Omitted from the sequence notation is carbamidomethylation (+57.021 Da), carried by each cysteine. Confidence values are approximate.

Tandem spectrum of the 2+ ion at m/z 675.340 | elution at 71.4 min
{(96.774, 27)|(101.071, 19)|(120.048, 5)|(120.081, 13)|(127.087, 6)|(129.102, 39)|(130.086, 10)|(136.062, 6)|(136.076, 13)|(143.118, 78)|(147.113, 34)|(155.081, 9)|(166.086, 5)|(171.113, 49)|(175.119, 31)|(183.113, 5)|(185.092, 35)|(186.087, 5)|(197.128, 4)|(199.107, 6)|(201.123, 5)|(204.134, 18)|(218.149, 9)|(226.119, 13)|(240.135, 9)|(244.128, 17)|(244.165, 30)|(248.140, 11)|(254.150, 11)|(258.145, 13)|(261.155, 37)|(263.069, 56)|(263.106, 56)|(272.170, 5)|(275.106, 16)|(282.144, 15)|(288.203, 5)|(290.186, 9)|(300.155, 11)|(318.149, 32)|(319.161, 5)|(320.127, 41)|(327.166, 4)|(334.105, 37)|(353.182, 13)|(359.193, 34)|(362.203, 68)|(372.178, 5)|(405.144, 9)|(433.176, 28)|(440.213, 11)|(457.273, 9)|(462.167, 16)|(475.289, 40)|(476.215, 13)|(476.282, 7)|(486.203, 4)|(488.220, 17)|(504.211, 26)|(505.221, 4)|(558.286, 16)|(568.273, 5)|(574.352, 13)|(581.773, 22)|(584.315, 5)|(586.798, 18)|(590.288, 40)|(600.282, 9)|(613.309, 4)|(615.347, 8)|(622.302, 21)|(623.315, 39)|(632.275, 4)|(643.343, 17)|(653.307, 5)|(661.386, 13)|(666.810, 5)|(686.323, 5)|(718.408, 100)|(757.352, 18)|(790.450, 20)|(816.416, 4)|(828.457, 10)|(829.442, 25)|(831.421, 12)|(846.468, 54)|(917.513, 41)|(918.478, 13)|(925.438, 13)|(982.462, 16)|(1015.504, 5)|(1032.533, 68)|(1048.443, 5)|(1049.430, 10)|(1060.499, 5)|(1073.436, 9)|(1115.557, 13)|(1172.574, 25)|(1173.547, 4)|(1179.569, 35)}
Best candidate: AVM[Oxidation]DAQGSVLTNK
Probability: 99%
Modified residues: oxidation on M3
Chemical formula: C55H96N16O21S
Calculated mass: 1348.6657 Da
Matched intensity: 58%
Cleavages seen: 11 of 12
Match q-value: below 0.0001
Fragment assignments: 718.408 is y7; 143.118 is a2; 1032.533 is y10; 362.203 is y3; 263.069 is internal M[Oxidation]D; 846.468 is y8; 171.113 is b2; 917.513 is y9; 590.288 is y11++; 475.289 is y4; 129.102 is y1-H2O; 334.105 is internal M[Oxidation]DA; 261.155 is y2; 1179.569 is y11; 147.113 is y1; 318.149 is b3; 433.176 is b4; 504.211 is b5; 829.442 is y8-NH3; 581.773 is y11-NH3++; 101.071 is immonium Q; 244.128 is y2-NH3; 643.343 is precursor-CH4SO++; 462.167 is internal M[Oxidation]DAQ; 558.286 is y11-CH4SO++; 476.215 is a5; 574.352 is y5; 661.386 is y6; 440.213 is b5-CH4SO; 254.150 is b3-CH4SO; 828.457 is y8-H2O; 130.086 is y1-NH3; 457.273 is y4-H2O; 568.273 is b6-CH4SO; 1015.504 is y10-NH3; 186.087 is internal QG; 486.203 is b5-H2O; 632.275 is b6

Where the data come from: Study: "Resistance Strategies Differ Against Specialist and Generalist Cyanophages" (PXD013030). Experimental condition: organism: Synechococcus; treatment: cyanophage infection. Digestion: trypsin. The fragmentation method was HCD, and the measurements were made on Q Exactive.